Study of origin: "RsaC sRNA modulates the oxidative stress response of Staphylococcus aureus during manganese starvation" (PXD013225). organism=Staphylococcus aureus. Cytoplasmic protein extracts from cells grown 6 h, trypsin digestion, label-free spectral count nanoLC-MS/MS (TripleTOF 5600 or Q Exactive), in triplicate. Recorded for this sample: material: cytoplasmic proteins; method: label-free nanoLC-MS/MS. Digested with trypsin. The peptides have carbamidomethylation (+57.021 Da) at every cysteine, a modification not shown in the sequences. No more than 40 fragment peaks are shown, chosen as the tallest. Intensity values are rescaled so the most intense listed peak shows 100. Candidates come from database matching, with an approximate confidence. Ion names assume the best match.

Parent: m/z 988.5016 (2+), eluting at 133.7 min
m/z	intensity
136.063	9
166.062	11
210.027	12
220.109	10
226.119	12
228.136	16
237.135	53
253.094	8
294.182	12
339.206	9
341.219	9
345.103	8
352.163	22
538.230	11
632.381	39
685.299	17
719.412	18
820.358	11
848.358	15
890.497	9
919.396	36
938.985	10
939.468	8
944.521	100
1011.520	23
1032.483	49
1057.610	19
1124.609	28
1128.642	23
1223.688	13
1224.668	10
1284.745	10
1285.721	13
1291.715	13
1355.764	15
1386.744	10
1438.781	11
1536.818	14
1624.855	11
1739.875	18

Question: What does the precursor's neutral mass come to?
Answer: That works out to 1974.989 Da: (m/z − 1.00728) × 2.

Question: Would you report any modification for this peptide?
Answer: No reportable modification.

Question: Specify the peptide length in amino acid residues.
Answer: A total of 17 residues.

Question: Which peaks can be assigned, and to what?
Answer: {"294.182": "y2", "632.381": "y5", "719.412": "y6", "944.521": "y8", "1057.610": "y9", "1128.642": "y10", "1291.715": "y11", "1438.781": "y12", "1624.855": "y14", "1739.875": "y15", "938.985": "y16^2", "237.135": "b2", "352.163": "b3", "538.230": "b5", "685.299": "b6", "848.358": "b7", "919.396": "b8", "1032.483": "b9", "226.119": "int. PQ", "253.094": "int. HD", "339.206": "int. LPQ"}

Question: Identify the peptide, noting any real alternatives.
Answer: VHDGEFYALPQSPQLFK (secure)

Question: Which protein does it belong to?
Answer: Aspartate--tRNA ligase (aspS, P67014), residues 188 to 204.